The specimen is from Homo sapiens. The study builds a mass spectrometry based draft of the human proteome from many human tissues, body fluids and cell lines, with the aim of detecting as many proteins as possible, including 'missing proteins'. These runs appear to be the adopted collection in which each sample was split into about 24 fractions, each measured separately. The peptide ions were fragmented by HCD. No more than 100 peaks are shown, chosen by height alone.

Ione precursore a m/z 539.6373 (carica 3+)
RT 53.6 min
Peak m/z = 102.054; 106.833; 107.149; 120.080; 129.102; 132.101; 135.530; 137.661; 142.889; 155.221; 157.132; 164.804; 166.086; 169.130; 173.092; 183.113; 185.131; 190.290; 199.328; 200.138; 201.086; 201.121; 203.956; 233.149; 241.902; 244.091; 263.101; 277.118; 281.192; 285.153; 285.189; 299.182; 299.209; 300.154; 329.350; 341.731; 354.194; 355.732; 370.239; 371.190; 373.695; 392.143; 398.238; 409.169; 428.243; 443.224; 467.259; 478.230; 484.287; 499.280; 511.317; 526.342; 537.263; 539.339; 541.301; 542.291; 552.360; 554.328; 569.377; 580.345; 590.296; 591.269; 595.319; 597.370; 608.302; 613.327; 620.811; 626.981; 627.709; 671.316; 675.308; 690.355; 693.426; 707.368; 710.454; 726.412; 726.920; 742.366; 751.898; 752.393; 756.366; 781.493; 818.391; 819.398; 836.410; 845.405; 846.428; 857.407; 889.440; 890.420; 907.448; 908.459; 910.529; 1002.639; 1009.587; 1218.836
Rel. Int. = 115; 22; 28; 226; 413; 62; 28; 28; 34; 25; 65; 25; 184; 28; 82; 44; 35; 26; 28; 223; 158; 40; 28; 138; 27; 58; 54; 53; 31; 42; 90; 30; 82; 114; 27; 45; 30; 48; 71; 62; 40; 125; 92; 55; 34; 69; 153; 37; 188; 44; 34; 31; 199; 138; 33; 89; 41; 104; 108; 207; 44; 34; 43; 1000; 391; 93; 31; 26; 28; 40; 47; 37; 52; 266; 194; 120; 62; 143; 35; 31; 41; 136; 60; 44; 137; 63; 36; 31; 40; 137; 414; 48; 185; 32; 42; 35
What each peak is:
166.086 → y1
409.169 → y3
537.263 → y4
608.302 → y5
707.368 → y6
354.194 → y6 2+
836.410 → y7
907.448 → y8
200.138 → b2
299.209 → b3
370.239 → b4
484.287 → b5
597.370 → b6
710.454 → b7
355.732 → b7 2+
781.493 → b8
910.529 → b9
1009.587 → b10
726.412 → b14 2+
277.118 → y2-H2O
392.143 → y3-NH3
590.296 → y5-H2O
591.269 → y5-NH3
818.391 → y7-H2O
889.440 → y8-H2O
890.420 → y8-NH3
183.113 → b2-NH3
281.192 → b3-H2O
467.259 → b5-NH3
580.345 → b6-NH3
693.426 → b7-NH3
569.377 → a6
173.092 → int. AE-CO
201.086 → int. AE
244.091 → int. NE
285.153 → int. VAN
300.154 → int. AEV
371.190 → int. AEVA
398.238 → int. VANI
443.224 → int. AKNE
102.054 → imm. E
120.080 → imm. F
726.920 → b14 2+ M+1
819.398 → y7-H2O M+1
908.459 → y8 M+1
Candidates: {"AKVANIIAEVAKNEF": "98%"}
Calculated mass: 1615.8934 Da | Mass error: -2.0 ppm | Stretches of unproven order: A1-K2, N13-E14